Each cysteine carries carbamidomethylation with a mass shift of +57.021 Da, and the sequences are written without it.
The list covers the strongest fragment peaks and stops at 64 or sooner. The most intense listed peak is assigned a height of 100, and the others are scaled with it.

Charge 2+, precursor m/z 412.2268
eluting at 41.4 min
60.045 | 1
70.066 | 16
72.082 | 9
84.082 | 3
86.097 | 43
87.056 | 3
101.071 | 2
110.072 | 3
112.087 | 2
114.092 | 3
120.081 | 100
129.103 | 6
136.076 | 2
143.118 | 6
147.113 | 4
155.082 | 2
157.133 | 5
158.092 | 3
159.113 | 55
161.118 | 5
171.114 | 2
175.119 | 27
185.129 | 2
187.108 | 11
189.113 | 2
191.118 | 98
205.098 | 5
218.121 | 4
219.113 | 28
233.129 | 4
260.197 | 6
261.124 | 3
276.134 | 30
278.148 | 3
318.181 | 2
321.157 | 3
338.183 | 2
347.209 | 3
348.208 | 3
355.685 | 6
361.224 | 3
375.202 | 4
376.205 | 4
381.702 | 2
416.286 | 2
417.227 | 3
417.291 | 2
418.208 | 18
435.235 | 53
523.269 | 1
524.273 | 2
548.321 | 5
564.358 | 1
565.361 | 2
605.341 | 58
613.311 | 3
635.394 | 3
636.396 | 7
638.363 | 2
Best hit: AFGLPYR, probability 99%
Modified residues: none | Theoretical neutral mass: 822.4388 Da | Bond coverage: 5 of 6 | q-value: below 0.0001 | Protein's organism: Frankia alni | Precursor neutral mass: 822.439 Da | Stretches of unproven order: A1-F2
Peak identities:
70.07 immonium P
86.10 immonium L/I
112.09 immonium R-NH3
120.08 immonium F
136.08 immonium Y
143.12 internal GL-CO
158.09 y1-NH3
171.11 internal GL
175.12 y1
191.12 a2
205.10 internal FG
219.11 b2
233.13 internal PY-CO
261.12 internal PY
276.13 b3
318.18 internal FGL
321.16 y2-NH3
338.18 y2
417.23 y3-H2O
418.21 y3-NH3
435.24 y3
548.32 y4
605.34 y5

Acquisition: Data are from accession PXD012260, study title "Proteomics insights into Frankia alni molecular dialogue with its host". Species sampled: Frankia alni ACN14a. Digestion of the proteins employed trypsin. Instrument of acquisition: Q Exactive.